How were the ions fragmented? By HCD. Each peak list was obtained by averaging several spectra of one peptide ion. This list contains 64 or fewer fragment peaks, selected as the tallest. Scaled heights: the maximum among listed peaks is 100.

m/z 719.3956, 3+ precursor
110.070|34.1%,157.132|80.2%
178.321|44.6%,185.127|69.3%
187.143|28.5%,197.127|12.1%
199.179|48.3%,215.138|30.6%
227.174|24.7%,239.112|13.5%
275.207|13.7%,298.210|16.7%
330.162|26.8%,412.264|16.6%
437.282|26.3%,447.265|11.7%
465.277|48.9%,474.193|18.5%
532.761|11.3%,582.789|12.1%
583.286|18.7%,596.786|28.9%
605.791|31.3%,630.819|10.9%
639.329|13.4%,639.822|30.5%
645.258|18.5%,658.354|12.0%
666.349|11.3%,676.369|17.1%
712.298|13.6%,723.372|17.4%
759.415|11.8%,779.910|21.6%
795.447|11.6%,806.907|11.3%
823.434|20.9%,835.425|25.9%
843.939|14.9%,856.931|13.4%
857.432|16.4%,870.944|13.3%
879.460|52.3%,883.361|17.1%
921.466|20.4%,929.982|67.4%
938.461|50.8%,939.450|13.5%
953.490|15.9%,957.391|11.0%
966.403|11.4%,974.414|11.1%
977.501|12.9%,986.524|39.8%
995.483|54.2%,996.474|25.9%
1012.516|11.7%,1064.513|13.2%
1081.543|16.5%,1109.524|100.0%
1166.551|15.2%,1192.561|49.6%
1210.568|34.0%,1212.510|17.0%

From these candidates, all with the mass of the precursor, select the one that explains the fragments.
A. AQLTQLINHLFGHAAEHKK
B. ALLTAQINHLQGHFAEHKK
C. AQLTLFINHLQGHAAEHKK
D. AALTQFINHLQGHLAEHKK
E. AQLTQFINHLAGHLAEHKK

B
For the b and y ions, the match counts are 2 for A, 14 for B, 2 for C, 2 for D and 2 for E.

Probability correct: 0.99
Peak labels: 157.13 a2 | 185.13 b2 | 929.98 y16^2 | 879.46 y15^2 | 986.52 y17^2 | 110.07 H immonium | 835.43 y14-NH3^2 | 779.91 y13^2 | 921.47 y16-NH3^2 | 723.37 y12^2 | 298.21 b3 | 412.26 y3 | 1081.54 y9 | 953.49 y8 | 843.94 y14^2 | 275.21 y2 | 870.94 y15-NH3^2 | 1064.51 y9-NH3 | 759.42 y6 | 532.76 y9-NH3^2 | 666.35 y11^2